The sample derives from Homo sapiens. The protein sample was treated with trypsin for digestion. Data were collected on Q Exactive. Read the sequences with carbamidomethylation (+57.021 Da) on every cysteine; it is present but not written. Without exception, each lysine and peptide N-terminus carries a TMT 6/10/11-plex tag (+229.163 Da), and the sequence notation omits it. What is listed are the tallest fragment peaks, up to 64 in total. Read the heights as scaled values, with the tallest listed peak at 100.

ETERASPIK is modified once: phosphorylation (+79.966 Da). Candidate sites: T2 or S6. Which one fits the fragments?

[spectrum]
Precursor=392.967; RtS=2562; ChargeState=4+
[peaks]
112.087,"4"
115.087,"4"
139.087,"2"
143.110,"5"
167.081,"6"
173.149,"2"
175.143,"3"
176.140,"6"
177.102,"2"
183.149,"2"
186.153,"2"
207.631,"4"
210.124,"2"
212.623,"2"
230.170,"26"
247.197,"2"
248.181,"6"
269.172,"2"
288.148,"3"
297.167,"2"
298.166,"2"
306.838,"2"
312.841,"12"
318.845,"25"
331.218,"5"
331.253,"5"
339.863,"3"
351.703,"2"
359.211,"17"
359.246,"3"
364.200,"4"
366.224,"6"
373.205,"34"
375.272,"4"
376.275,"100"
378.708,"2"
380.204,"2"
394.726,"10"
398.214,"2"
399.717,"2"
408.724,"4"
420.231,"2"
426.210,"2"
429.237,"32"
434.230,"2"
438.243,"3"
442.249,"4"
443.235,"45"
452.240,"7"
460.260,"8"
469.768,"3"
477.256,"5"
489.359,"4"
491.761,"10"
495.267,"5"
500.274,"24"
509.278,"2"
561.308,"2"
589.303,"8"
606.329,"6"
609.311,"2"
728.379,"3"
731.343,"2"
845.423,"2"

ion(s): b4 2+ at 373.205, b2 at 460.260 and b3 at 589.303 | fits: S6 | does not fit: T2. The peptide is ETERAS(ph)PIK, with the modification on S6.

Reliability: secure
Peak annotations:
imm(R-NH3) 112.087
tag ion 230.170
a1 331.218
b1 359.211
y1-NH3 359.246
b4-H2O 2+ 364.200
b4 2+ 373.205
y1 376.275
b5-H2O 2+ 399.717
b5 2+ 408.724
b2-H2O 442.249
b6-H3PO4 2+ 443.235
b2 460.260
y2 489.359
b7-H3PO4 2+ 491.761
a3 561.308
b3 589.303
b4-NH3 728.379